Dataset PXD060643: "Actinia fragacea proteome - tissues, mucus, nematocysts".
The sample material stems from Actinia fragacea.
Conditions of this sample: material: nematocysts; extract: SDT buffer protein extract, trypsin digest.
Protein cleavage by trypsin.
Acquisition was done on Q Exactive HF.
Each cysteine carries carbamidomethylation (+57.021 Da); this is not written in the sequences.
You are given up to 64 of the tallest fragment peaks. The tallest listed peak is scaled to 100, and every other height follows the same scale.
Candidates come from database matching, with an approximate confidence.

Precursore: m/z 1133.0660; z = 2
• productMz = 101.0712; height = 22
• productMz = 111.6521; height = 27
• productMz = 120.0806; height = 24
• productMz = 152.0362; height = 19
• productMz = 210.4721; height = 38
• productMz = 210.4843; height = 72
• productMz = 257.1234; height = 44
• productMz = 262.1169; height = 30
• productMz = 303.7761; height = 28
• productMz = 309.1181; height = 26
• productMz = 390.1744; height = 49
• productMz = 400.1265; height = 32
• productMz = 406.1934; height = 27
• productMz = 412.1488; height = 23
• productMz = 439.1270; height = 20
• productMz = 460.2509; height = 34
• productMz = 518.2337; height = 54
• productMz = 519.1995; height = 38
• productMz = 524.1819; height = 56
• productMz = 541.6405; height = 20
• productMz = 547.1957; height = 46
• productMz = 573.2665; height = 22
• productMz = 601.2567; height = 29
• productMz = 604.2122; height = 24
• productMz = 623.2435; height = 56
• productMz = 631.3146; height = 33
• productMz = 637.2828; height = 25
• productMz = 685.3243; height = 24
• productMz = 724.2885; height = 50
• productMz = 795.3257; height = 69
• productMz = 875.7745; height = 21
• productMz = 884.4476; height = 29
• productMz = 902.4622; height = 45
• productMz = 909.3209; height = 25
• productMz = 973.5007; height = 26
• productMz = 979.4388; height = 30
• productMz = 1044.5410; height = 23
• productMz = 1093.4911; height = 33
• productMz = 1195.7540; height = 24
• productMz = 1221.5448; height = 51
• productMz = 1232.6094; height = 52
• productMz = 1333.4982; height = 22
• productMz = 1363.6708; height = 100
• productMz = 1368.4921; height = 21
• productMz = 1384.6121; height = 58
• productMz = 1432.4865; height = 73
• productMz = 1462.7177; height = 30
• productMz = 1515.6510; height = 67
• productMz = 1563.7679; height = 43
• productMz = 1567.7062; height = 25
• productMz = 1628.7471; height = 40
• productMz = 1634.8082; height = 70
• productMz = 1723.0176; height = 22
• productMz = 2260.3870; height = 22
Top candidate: NFQQIATVMTSAASQQVNAQK
Reliability: very high, 99%
Chemical formula: C95H157N29O33S; Precursor mass error: -2.0 ppm; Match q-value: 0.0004; From protein: Uncharacterized protein LOC116296688 (LOC116296688, A0A6P8HZ90); Location: 515-535; Precursor neutral mass: 2264.117 Da; Peptide ends: one end was not made by the enzyme
Peak assignments: 101.0712 [immonium Q], 120.0806 [immonium F], 262.1169 [b2], 390.1744 [b3], 460.2509 [y4], 518.2337 [b4], 631.3146 [b5], 685.3243 [b6-NH3], 884.4476 [b8-H2O], 902.4622 [b8], 973.5007 [y9], 1044.5410 [y10], 1232.6094 [y12], 1363.6708 [b13], 1462.7177 [y14], 1563.7679 [y15], 1634.8082 [y16]